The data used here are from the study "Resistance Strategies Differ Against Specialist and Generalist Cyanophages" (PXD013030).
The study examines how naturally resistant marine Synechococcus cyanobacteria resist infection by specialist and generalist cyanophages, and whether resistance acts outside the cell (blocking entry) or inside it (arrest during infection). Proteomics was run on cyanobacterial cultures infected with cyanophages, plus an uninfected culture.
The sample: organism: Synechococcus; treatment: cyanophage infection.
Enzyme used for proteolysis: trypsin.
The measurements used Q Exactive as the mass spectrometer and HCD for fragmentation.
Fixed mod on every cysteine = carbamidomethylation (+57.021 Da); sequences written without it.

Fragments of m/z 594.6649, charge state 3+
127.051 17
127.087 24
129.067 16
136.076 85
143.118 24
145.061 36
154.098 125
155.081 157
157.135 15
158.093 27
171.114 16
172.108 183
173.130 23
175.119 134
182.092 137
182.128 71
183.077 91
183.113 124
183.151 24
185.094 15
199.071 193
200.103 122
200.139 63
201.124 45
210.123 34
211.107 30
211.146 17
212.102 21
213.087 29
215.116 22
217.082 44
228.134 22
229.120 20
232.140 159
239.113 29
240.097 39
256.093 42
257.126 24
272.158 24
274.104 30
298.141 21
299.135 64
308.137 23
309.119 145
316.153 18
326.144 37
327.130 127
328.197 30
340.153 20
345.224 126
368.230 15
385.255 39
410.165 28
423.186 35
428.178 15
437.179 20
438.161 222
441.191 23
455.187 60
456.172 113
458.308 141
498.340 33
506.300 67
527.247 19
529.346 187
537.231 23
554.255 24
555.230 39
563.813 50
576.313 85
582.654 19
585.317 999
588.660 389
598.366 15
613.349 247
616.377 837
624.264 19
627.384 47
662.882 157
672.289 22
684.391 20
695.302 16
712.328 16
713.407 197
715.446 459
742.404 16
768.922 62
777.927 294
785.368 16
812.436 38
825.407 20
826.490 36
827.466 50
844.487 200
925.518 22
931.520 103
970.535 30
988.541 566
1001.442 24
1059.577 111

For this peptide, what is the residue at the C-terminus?
Arginine (R).

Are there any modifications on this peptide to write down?
No, none to report.

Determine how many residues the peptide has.
Its length is 15 residues.

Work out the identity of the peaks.
175.119,y1 +R
385.255,y3 +PI
498.340,y4 +L
627.384,y5 +E
742.404,y6 +D
506.300,y8(2+) +RL
563.813,y9(2+) +D
613.349,y10(2+) +V
662.882,y11(2+) +V
713.407,y12(2+) +T
777.927,y13(2+) +E
827.466,y14(2+) +V
228.134,b2 +QV
158.093,y1-NH3
368.230,y3-NH3
768.922,y13-H2O(2+)
210.123,b2-H2O
211.107,b2-NH3
340.153,b3-NH3
200.139,a2
588.660,precursor-H2O(3+)

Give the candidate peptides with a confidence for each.
QVETVVDRLDELPIR
Est. probability: 0.99

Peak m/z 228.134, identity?
m/z 228.134 = b2; the first 2 residues (QV), charge 1+.

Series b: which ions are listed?
b2.